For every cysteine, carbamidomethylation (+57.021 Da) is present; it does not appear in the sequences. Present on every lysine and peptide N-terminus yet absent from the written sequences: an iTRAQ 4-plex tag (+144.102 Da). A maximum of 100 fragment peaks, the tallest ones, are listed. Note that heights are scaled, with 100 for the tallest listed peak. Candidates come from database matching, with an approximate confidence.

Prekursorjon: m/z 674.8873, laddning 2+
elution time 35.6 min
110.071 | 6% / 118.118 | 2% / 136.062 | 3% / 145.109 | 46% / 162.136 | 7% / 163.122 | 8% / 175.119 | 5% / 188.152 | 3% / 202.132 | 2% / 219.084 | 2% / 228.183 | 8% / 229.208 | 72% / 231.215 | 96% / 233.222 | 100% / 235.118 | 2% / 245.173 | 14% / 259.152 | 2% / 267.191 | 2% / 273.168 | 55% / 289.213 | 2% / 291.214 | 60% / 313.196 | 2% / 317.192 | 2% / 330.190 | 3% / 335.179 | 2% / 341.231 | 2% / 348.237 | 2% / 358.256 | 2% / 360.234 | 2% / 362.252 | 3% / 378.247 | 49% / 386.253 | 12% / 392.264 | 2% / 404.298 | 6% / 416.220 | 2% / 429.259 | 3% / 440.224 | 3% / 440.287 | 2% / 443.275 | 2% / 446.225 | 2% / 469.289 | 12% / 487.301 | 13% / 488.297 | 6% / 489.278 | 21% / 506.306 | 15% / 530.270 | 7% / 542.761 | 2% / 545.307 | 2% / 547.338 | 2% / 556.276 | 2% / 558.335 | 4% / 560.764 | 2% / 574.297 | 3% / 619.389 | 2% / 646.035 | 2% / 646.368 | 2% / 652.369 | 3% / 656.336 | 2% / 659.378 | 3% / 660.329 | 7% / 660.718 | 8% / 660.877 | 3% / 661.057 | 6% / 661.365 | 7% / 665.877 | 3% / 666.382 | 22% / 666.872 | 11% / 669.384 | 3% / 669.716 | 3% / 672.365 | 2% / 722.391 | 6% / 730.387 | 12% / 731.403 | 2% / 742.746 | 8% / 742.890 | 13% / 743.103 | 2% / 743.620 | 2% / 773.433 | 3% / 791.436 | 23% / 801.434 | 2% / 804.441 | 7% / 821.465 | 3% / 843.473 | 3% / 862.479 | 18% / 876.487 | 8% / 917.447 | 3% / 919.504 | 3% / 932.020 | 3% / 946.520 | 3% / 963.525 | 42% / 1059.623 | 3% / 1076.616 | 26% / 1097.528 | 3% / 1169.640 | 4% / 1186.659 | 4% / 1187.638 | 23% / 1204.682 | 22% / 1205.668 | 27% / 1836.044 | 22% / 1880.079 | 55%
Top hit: QITADGLQSK 99%
Molecular formula: C52[13C]6H101N15[15N]2O19
Error: -0.1 ppm
Share of listed intensity explained: 42%
Backbone bonds with an ion: 8 of 9
Measured neutral mass: 1347.760 Da
Matched peaks:
145.109,tag ion
245.173,a1
273.168,b1
291.214,y1
330.190,y5-NH3^2
358.256,a2
360.234,y2-H2O
378.247,y2
386.253,b2
469.289,b3-H2O
487.301,b3
488.297,y3-H2O
489.278,y3-NH3
506.306,y3
558.335,b4
619.389,y4
656.336,b5-NH3
659.378,y5-NH3
665.877,p-H2O^2
666.382,p-NH3^2
730.387,b6
773.433,y6-H2O
791.436,y6
843.473,b7
862.479,y7
963.525,y8
1076.616,y9

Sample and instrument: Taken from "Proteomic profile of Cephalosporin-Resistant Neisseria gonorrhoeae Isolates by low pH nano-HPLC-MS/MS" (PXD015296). This one is from Neisseria gonorrhoeae. The sample: material: cells; medium: GC agar; time: 20 h growth; extract: whole-cell lysate, tryptic peptides; itraq channels: reference strain ATCC 49226 (114) and three cephalosporin-resistant clinical isolates (115, 116, 117). Digested with trypsin. The mass spectrometer was Q Exactive.